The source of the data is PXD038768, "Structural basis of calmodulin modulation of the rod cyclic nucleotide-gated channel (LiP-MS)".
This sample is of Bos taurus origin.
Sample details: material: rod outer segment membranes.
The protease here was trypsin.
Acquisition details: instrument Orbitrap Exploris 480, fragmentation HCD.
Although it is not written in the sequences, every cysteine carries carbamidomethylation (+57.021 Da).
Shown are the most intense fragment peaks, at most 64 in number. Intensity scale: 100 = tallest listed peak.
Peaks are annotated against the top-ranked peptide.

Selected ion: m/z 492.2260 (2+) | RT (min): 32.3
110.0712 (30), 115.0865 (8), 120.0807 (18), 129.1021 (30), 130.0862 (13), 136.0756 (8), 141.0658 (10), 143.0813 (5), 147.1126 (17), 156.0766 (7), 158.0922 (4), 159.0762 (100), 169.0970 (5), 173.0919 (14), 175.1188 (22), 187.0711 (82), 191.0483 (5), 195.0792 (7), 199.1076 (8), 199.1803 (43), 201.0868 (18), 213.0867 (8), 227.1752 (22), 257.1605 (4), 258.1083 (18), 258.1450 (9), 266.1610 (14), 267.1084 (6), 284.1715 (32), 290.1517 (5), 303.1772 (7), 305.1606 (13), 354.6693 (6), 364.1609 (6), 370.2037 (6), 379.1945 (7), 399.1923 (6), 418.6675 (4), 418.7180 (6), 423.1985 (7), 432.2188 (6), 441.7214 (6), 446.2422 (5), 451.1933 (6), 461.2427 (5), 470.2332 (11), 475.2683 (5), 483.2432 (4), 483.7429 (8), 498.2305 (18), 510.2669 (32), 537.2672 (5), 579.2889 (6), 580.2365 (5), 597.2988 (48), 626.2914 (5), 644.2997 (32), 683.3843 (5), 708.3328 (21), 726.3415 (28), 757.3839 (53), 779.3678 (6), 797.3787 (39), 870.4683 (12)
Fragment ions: 110.0712 -> immonium H, 115.0865 -> AA-CO internal, 129.1021 -> y1-H2O+, 130.0862 -> y1-NH3+, 143.0813 -> AA internal, 147.1126 -> y1+, 159.0762 -> a2+, 173.0919 -> AE-CO internal, 187.0711 -> b2+, 201.0868 -> AE internal, 258.1083 -> b3+, 266.1610 -> y2-H2O+, 267.1084 -> EH internal, 284.1715 -> y2+, 354.6693 -> y6-H2O++, 364.1609 -> PEH internal, 399.1923 -> y7++, 451.1933 -> SPEH internal, 510.2669 -> y4+, 579.2889 -> y5-H2O+, 597.2988 -> y5+, 708.3328 -> y6-H2O+, 726.3415 -> y6+, 779.3678 -> y7-H2O+, 797.3787 -> y7+
Top hit: DAAESPEHK
P(correct): 99%
Other candidates: none
Modifications: none; Elemental formula: C40H62N12O17; Error: +1.9 ppm; Share of listed intensity explained: 58%; Bond coverage: 6 of 8; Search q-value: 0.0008; Peptide ends: one end was not made by the enzyme; Order not shown by the fragments: D1-A2, P6-E7